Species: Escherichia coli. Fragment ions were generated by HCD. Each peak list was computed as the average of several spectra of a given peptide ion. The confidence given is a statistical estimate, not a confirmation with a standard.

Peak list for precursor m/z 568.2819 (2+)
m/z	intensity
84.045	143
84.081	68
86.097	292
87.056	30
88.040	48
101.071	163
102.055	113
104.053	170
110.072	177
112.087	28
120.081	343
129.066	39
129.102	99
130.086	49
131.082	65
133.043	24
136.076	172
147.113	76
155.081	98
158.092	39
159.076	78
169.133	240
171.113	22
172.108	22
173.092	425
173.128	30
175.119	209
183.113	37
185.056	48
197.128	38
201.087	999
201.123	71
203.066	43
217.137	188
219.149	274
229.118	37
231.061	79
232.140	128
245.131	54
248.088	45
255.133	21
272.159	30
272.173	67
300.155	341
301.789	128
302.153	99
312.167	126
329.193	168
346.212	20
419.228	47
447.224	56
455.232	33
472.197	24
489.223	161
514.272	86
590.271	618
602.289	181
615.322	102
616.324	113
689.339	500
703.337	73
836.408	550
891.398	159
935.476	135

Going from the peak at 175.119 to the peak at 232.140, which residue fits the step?
Observed difference: 57.021. Matching residue: glycine (G). Residue mass: 57.021.

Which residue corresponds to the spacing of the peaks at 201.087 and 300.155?
The separation is 99.068, consistent with valine (V) at residue mass 99.068.

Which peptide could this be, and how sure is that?
AEVFVTC[Carbamidomethyl]PGR (0.99)

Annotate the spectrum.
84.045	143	Imm-E-H2O
84.081	68	unassigned
86.097	292	unassigned
87.056	30	unassigned
88.040	48	unassigned
101.071	163	unassigned
102.055	113	Imm-E
104.053	170	unassigned
110.072	177	unassigned
112.087	28	Imm-R-NH3
120.081	343	Imm-F
129.066	39	unassigned
129.102	99	unassigned
130.086	49	unassigned
131.082	65	unassigned
133.043	24	Imm-C(cam)
136.076	172	unassigned
147.113	76	unassigned
155.081	98	internal PG
158.092	39	y1-NH3
159.076	78	unassigned
169.133	240	unassigned
171.113	22	unassigned
172.108	22	unassigned
173.092	425	a2
173.128	30	internal VT-CO
175.119	209	y1
183.113	37	internal VT-H2O
185.056	48	unassigned
197.128	38	unassigned
201.087	999	b2
201.123	71	internal VT
203.066	43	unassigned
217.137	188	unassigned
219.149	274	unassigned
229.118	37	internal EV
231.061	79	unassigned
232.140	128	y2
245.131	54	unassigned
248.088	45	unassigned
255.133	21	unassigned
272.159	30	a3
272.173	67	unassigned
300.155	341	b3
301.789	128	unassigned
302.153	99	unassigned
312.167	126	y3-NH3
329.193	168	y3
346.212	20	internal VFV
419.228	47	a4
447.224	56	b4
455.232	33	unassigned
472.197	24	y4-NH3
489.223	161	y4
514.272	86	unassigned
590.271	618	y5
602.289	181	unassigned
615.322	102	unassigned
616.324	113	unassigned
689.339	500	y6
703.337	73	unassigned
836.408	550	y7
891.398	159	unassigned
935.476	135	y8